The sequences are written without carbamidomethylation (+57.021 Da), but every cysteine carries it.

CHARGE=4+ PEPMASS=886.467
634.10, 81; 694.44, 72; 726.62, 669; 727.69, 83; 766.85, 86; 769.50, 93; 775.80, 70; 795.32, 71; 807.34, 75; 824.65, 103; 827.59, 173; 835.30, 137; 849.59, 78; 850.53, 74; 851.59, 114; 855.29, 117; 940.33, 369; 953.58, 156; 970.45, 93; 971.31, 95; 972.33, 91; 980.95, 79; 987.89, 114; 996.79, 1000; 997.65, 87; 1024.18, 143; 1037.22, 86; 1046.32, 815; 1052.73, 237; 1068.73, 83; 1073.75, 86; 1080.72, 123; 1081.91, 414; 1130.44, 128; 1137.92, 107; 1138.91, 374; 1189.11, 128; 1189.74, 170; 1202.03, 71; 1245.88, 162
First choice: MPIIQDALAVLTNAVIIPHSGWENSPLQDDRK at M+1
Probability correct: 0.65
Alternatives: MPIIQDALAVLTNAVIIPHSGWEN[Deamidated]SPLQDDRK [0.15]; something unlisted [0.20]
Observed mass: 3541.839 Da (M+1 peak)
Fragment assignments, assuming the first: 694.44 y11 2+, 726.62 b14 2+, 769.50 b7, 940.33 y16 2+, 953.58 b9, 996.79 y17 2+, 1037.22 y18-H2O 2+, 1046.32 y18 2+, 1052.73 b10, 1081.91 y19 2+, 1138.91 y20 2+, 1189.11 y21 2+, 1245.88 y22 2+

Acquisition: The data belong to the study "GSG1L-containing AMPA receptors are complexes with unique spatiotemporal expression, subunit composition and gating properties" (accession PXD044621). Sample: Rattus norvegicus. Experimental condition: material: brain membranes; extract: affinity purified protein complexes, in-gel tryptic digest. enzyme=trypsin. What were the spectra measured on? LTQ Orbitrap Elite. Fragment masses are of low resolution, good to about 0.5 m/z.